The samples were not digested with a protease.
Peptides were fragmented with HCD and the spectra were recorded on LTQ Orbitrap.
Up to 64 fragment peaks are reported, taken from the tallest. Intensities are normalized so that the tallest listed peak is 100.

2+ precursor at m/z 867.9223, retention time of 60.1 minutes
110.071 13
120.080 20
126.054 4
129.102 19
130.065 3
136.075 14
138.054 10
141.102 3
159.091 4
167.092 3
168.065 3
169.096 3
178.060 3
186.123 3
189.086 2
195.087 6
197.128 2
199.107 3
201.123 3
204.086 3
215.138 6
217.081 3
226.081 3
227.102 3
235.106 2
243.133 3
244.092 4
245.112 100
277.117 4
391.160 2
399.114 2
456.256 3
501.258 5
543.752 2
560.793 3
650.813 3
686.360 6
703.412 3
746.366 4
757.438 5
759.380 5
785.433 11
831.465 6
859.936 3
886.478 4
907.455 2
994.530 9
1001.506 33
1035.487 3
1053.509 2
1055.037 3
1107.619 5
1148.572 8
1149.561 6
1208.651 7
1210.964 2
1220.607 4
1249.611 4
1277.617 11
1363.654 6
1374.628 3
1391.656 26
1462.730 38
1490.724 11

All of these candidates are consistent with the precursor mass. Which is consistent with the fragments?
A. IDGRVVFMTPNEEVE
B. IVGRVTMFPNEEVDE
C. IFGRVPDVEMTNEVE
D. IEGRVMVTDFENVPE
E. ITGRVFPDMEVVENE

D, i.e. IEGRVMVTDFENVPE.

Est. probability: 99%
What each peak is: 120.080 (F immonium) | 189.086 (int TD-CO) | 197.128 (int VP) | 201.123 (int VT) | 215.138 (a2) | 217.081 (int TD) | 226.081 (int EN-H2O) | 227.102 (y2-H2O) | 243.133 (b2) | 244.092 (int EN) | 245.112 (y2) | 277.117 (int FE) | 391.160 (int FEN) | 456.256 (b4) | 501.258 (b9++) | 686.360 (b6) | 757.438 (a7) | 785.433 (b7) | 886.478 (b8) | 1001.506 (b9) | 1148.572 (b10) | 1277.617 (b11) | 1374.628 (b12-NH3) | 1391.656 (b12) | 1462.730 (a13) | 1490.724 (b13)